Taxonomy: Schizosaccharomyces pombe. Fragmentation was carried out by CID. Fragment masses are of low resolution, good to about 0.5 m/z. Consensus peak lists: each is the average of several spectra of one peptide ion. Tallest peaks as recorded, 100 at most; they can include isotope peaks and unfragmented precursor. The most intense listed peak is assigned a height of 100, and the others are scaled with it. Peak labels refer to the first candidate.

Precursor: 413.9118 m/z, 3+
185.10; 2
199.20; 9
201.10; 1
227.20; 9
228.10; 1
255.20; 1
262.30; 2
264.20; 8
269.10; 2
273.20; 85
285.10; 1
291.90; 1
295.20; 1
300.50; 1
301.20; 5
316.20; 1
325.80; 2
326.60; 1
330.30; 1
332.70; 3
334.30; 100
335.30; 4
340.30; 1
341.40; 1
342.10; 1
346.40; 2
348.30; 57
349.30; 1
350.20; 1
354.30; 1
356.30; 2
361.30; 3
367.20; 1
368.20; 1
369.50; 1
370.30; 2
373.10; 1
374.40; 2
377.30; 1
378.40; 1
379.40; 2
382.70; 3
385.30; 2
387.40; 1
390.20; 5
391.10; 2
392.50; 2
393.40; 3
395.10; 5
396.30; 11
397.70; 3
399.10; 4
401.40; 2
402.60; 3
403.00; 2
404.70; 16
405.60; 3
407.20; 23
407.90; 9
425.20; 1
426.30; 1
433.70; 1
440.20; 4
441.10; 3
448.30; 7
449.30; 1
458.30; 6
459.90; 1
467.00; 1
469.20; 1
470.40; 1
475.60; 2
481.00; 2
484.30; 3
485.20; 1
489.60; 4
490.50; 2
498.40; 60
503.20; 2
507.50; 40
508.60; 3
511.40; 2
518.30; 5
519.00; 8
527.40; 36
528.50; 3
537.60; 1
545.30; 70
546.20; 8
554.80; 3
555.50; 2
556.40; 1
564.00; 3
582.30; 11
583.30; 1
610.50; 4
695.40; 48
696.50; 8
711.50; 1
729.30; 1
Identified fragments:
  361.30 y3 +VSR
  448.30 y4 +S
  545.30 y5 +P
  273.20 y5++
  507.50 y9++
  564.00 y10++ +I
  227.20 b2 +LI
  582.30 b5 +FHA
  695.40 b6 +I
  348.30 b6++
  264.20 y5-H2O++
  498.40 y9-H2O++
  199.20 a2
  407.90 precursor-H2O+++
  449.30 y4 iso1
  546.20 y5 iso1
  583.30 b5 iso1
  696.50 b6 iso1
Potential peptides: {"LIFHAIPSVSR": "very high, 99%"}
Formula: C58H94N16O14 | Matched intensity: 56% | Protein: Uncharacterized protein C119.09c (SPBC119.09c, O42901) | Taxon: Schizosaccharomyces pombe | Stretches of unproven order: F3-A5, V9-R11